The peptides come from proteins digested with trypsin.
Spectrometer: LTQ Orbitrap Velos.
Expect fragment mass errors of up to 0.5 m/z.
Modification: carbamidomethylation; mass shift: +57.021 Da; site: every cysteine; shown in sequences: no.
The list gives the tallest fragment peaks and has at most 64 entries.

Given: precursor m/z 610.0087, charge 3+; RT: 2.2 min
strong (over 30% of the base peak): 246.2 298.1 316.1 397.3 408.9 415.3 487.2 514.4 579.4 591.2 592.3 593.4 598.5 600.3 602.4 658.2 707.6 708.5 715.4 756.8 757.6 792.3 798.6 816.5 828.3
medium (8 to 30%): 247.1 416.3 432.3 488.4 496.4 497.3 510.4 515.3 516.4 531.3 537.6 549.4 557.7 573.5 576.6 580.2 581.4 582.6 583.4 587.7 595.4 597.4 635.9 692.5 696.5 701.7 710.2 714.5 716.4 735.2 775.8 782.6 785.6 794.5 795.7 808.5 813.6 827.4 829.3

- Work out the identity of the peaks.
  y(2): 246.2
b(3)-H2O: 298.1
b(3): 316.1
y(7)^2: 408.9
b(4): 415.3
b(4) isotope: 416.3
y(4) or y(9)^2: 487.2
b(5): 514.4
b(5) isotope: 515.3
y(11)^2 or b(12)^2: 557.7
y(5): 602.4
y(13)^2: 658.2
y(14)^2: 707.6
y(6): 715.4
y(6) isotope: 716.4
y(15)^2: 756.8
b(16)^2: 792.3
y(16)^2: 813.6
y(7): 816.5
b(17)^2: 827.4

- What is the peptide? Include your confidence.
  {"DSLVVSIAAGVTLDQLAR": "99%"}

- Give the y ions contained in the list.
  y2, y5, y6, y7, y13, y14, y15 and y16.